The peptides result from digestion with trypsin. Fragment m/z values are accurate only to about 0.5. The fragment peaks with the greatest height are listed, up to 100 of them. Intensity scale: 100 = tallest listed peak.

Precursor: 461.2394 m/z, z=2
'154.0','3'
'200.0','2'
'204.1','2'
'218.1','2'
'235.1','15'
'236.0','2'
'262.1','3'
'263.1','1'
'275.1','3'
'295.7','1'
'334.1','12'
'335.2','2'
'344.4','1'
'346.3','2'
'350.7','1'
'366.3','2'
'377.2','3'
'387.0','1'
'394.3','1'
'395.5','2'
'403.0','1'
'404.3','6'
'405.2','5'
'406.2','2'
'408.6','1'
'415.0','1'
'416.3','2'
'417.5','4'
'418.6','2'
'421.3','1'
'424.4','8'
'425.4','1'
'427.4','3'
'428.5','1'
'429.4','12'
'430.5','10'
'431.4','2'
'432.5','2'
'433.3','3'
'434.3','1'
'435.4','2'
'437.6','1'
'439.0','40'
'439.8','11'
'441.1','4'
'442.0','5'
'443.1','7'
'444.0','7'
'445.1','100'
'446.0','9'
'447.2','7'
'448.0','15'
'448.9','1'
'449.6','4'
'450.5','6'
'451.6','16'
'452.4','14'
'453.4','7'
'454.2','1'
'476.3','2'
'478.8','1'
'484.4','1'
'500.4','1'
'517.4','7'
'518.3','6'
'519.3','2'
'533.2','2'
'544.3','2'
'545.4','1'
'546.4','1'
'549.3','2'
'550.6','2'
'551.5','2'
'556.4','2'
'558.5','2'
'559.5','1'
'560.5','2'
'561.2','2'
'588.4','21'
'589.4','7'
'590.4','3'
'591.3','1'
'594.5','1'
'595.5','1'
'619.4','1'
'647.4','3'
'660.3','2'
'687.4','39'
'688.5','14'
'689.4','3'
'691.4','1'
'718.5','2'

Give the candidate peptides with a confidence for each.
SM(+15.99)VALEAGK [almost certain, 99%]

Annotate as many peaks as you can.
- 235.1: b_2
- 275.1: y_3
- 334.1: b_3
- 377.2: a_4
- 404.3: y_4
- 405.2: b_4
- 406.2: b_4+i
- 517.4: y_5
- 518.3: b_5
- 519.3: b_5+i
- 588.4: y_6
- 589.4: y_6+i
- 647.4: b_6
- 687.4: y_7
- 688.5: y_7+i

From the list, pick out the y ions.
y3, y4, y5, y6 and y7.